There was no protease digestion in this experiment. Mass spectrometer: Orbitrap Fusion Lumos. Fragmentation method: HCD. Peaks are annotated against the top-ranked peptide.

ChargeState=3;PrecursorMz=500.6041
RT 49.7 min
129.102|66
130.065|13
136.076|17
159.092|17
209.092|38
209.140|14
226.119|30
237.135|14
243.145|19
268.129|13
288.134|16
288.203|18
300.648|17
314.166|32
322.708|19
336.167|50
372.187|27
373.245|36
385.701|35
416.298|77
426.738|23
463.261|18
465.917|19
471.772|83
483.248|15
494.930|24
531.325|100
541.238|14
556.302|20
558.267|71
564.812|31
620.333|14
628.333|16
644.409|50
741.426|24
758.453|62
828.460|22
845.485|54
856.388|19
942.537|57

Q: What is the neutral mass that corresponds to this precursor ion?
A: It is 1498.790 Da, since (m/z − 1.00728) × 3 gives that value.

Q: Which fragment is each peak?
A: y3 = 416.30 | y4 = 531.33 | y5 = 644.41 | y5++ = 322.71 | y6 = 758.45 | y7 = 845.49 | y8 = 942.54 | y8++ = 471.77 | y9++ = 564.81 | b2 = 243.15 | b3 = 372.19 | b4 = 558.27 | b7 = 856.39 | y1-H2O = 129.10 | y6-NH3 = 741.43 | y7-NH3 = 828.46 | y8-NH3++ = 463.26 | y9-NH3++ = 556.30 | y10-H2O++ = 620.33 | b2-NH3 = 226.12 | b4-NH3 = 541.24 | prec-NH3+++ = 494.93 | imm(W) = 159.09

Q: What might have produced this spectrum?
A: NKEWPSNLDLRK - 0.99

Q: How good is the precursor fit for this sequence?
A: Since the calculated m/z is 500.6037, the error works out to +0.8 ppm.

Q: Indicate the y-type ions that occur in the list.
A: y3, y4, y5, y6, y7, y8 and y9.

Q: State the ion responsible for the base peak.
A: The m/z 531.325 peak is y4, meaning the last 4 residues (DLRK), charge 1+.